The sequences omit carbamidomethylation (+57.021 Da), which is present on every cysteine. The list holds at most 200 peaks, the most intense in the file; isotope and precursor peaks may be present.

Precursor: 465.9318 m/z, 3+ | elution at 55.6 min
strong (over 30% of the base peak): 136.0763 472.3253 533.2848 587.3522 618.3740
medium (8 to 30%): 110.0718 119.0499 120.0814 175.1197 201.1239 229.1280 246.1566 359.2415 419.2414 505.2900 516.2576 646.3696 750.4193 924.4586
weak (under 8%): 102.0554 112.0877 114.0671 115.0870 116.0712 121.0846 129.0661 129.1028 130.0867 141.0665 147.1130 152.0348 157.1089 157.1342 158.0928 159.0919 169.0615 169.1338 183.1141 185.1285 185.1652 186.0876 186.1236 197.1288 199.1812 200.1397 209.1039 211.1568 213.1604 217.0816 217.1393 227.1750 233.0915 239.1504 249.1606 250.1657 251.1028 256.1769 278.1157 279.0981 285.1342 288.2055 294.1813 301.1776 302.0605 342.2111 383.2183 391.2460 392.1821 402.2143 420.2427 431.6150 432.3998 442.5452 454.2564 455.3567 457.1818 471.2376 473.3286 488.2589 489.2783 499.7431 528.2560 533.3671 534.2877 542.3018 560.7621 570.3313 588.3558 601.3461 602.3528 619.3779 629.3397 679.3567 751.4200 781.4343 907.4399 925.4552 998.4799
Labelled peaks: 175.1197: y1, 246.1566: y2, 359.2415: y3, 472.3253: y4, 587.3522: y5, 294.1813: y5^2, 750.4193: y6, 489.2783: y8^2, 256.1769: b2, 419.2414: b3, 533.2848: b4, 646.3696: b5, 924.4586: b7, 157.1089: y1-18, 158.0928: y1-17, 229.1280: y2-17, 342.2111: y3-17, 570.3313: y5-17, 239.1504: b2-17, 120.0814: b2-17^2, 402.2143: b3-17, 516.2576: b4-17, 629.3397: b5-17, 907.4399: b7-17, 391.2460: a3, 505.2900: a4, 618.3740: a5, 157.1342: internal IA-28, 185.1285: internal IA, 199.1812: internal II-28, 227.1750: internal II, 251.1028: internal YD-28, 278.1157: internal YN, 279.0981: internal YD, 392.1821: internal IYD, 112.0877: imm(R-17), 136.0763: imm(Y), 420.2427: b3 isotope, 473.3286: y4 isotope, 534.2877: b4 isotope, 588.3558: y5 isotope, 619.3779: a5 isotope, 751.4200: y6 isotope, 925.4552: b7 isotope
Match: RVYNIYDIIAR (prob. 0.99)
PTMs: none
Formula: C64H102N18O17
Intensity explained: 81%
Bond coverage: 9 of 10
Precursor neutral mass: 1394.774 Da
Order not fixed by the main ion series: R1-V2

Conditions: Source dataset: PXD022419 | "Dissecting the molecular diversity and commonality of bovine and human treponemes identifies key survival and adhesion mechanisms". Conditions of this sample: material: cell pellet. Proteins were digested with trypsin. The mass spectrometer was Q Exactive.